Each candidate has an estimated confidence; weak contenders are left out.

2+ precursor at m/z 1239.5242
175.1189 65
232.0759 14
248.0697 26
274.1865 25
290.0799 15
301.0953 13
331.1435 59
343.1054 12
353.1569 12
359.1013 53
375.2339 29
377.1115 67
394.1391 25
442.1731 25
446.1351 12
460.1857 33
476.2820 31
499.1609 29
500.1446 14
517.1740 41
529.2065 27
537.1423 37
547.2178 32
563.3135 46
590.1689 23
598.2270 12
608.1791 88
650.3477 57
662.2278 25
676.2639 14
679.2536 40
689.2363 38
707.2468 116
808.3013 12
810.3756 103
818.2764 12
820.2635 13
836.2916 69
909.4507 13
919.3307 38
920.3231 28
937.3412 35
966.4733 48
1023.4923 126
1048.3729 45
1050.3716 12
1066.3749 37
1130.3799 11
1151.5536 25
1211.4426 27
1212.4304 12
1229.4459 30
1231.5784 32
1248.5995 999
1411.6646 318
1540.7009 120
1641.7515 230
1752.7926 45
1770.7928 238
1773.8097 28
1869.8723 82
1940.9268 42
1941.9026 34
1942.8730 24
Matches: {"C[Carbamidomethyl]SEC[Carbamidomethyl]ATATEYPQNGVC[Carbamidomethyl]SSTTVR": 0.99}
PTMs: carbamidomethylation on C1, carbamidomethylation on C4 and carbamidomethylation on C16; Chemical formula: C97H156N30O40S3; Matched intensity: 20%; Cleavages seen: 13 of 21; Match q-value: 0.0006; Protein match: VSP with INR (GL50803_00113450, A0A644F129); Taxon: Giardia intestinalis; Peptide ends: one end was not made by the enzyme; Residues whose order the peaks leave open: C1-S2, T6-N13
Peak annotations:
175.1189,y(1)
248.0697,b(2)
274.1865,y(2)
359.1013,b(3)-H2O
375.2339,y(3)
377.1115,b(3)
476.2820,y(4)
537.1423,b(4)
563.3135,y(5)
590.1689,b(5)-H2O
608.1791,b(5)
650.3477,y(6)
810.3756,y(7)
909.4507,y(8)
966.4733,y(9)
1752.7926,y(16)-NH3
1941.9026,y(18)

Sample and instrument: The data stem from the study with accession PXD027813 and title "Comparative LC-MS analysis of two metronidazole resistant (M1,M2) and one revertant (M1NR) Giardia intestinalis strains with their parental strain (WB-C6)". Sample organism: Giardia lamblia ATCC 50803. Conditions of this sample: material: trophozoite cells; medium: TYI-S-33; strain: WB-C6; genotype: parental, metronidazole sensitive. The proteins had been digested by trypsin. The measurements used Q Exactive Plus as the mass spectrometer and HCD for fragmentation.